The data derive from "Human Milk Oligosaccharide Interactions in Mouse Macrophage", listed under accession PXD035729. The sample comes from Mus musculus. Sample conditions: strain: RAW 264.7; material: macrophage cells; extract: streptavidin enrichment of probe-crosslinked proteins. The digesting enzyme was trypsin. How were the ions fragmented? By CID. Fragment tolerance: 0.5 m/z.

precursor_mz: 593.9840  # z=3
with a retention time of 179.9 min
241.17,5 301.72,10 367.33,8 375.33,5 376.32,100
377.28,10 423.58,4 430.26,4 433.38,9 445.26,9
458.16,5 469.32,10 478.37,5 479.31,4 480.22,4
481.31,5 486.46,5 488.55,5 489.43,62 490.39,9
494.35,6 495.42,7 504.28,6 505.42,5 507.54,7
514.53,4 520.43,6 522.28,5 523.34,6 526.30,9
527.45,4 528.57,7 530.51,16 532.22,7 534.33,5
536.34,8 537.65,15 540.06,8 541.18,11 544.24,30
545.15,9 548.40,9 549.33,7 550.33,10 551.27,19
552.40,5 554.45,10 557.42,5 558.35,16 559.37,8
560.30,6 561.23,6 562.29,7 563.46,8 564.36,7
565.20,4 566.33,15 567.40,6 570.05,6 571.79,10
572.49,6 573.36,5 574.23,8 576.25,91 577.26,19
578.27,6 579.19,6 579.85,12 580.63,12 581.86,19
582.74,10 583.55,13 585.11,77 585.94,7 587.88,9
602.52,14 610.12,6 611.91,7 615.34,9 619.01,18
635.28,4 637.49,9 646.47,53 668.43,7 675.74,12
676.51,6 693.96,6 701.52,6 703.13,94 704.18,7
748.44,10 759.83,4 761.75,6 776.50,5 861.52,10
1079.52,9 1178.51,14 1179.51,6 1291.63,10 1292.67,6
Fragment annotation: 376.32: y1 +K(tmt), 489.43: y2 +L, 602.52: y3 +L, 301.72: y3++, 701.52: y4 +V, 540.06: y7++ +DMM, 583.55: y8++ +S, 619.01: y9++ +A, 668.43: y10++ +V, 776.50: y12++ +DT, 445.26: b4, 544.24: b5 +V, 615.34: b6 +A, 1079.52: b10, 1178.51: b11 +V, 1291.63: b12 +L, 646.47: b12++, 703.13: b13++ +L, 526.30: b5-H2O, 637.49: b12-H2O++, 377.28: y1 isotope, 490.39: y2 isotope, 527.45: b5-H2O isotope, 545.15: b5 isotope, 1179.51: b11 isotope, 1292.67: b12 isotope
Plausible peptides: {"DLDTVASDMMVLLK(tmt)": "99%"}
Mods: a TMT 6/10/11-plex tag on K14 | Cleavages seen: 9 of 13